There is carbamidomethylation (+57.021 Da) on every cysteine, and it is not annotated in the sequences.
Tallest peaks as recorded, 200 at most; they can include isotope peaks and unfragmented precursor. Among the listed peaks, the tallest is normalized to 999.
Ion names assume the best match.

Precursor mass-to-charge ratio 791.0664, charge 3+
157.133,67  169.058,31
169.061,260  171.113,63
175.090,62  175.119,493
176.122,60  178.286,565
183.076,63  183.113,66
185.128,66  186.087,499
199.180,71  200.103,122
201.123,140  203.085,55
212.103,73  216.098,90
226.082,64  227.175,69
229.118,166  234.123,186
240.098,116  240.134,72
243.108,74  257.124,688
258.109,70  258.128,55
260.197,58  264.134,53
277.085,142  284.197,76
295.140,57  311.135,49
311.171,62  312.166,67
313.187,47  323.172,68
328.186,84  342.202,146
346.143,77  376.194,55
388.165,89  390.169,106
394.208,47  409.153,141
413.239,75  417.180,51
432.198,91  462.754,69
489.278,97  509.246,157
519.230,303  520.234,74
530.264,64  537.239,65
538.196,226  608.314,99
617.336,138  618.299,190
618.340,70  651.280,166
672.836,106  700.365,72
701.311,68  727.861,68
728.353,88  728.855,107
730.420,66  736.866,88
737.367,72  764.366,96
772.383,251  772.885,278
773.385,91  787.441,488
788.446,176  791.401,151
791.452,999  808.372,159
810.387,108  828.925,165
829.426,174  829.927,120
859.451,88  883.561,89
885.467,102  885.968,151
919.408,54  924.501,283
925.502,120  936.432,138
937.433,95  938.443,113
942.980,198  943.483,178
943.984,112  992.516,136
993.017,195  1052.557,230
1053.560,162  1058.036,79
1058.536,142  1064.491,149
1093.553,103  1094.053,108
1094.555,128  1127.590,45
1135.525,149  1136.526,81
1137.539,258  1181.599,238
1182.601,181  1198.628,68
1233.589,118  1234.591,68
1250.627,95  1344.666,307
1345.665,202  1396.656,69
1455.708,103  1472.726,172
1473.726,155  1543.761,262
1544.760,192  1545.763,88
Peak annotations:
ion	m/z
y1 +R	175.119
y3 +NS	376.194
y4 +L	489.278
y5 +Q	617.336
y6 +L	730.420
y7 +G	787.441
y8 +H	924.501
y8^2	462.754
y9 +Q	1052.557
y10 +E	1181.599
y11 +Y	1344.666
y11^2	672.836
y12 +Q	1472.726
y12^2	736.866
y13 +A	1543.761
y13^2	772.383
y14^2 +L	828.925
y15^2 +L	885.467
y16^2 +D	942.980
y17^2 +V	992.516
y18^2 +M	1058.036
y19^2 +A	1093.553
b2 +GQ	186.087
b3 +A	257.124
b4 +M	388.165
y12-17	1455.708
y12-18^2	727.861
y12-17^2	728.353
b2-17	169.061
b3-17	240.098
internal-LA-28	157.133
internal-GL	171.113
internal-AM-28	175.090
internal-LA	185.128
internal-LL-28	199.180
internal-QA	200.103
internal-DL-28	201.123
internal-AM	203.085
internal-LL	227.175
internal-DL	229.118
internal-EQ	258.109
internal-LAQ	313.187
internal-VDL	328.186
internal-DLL	342.202
internal-MVD	346.143
internal-DLLA	413.239
internal-AMVD	417.180
y1 13C	176.122
b3 13C	258.128
y5 13C	618.340
y12-17^2 13C	728.855
y12^2 13C	737.367
y13^2 13C	772.885
y13^2 13C2	773.385
y7 13C	788.446
y14^2 13C	829.426
y14^2 13C2	829.927
y15^2 13C	885.968
y8 13C	925.502
y16^2 13C	943.483
y16^2 13C2	943.984
y17^2 13C	993.017
y9 13C	1053.560
y18^2 13C	1058.536
y19^2 13C	1094.053
y19^2 13C2	1094.555
y10 13C	1182.601
y11 13C	1345.665
y12 13C	1473.726
y13 13C	1544.760
y13 13C2	1545.763
Possible identities:
1. GQAMVDLLAQYEQHGLQLNSR: very strong
PTMs: none
Chemical formula: C101H163N31O33S
Calculated monoisotopic mass: 2370.1750 Da
Bonds covered: 18 of 20
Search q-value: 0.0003
Protein match: Nitrate reductase molybdenum cofactor assembly chaperone NarJ (narJ, P0AF27)
Measured neutral mass: 2370.177 Da
Order taken from the database: G1-Q2, N19-S20

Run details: The sample was prepared from Escherichia coli. Recorded for this sample: run type: fraction series; strain: K12; material: affinity pull-down eluate from cell lysate; genotype: SPA-tagged nusG; treatment: anti-FLAG pull-down, bait NusG; extract: sulfo-SDA crosslinked tryptic peptides, peptide size exclusion fraction; fraction: SEC fraction 08. Proteins were digested with trypsin. The mass spectrometer was Orbitrap Fusion Lumos.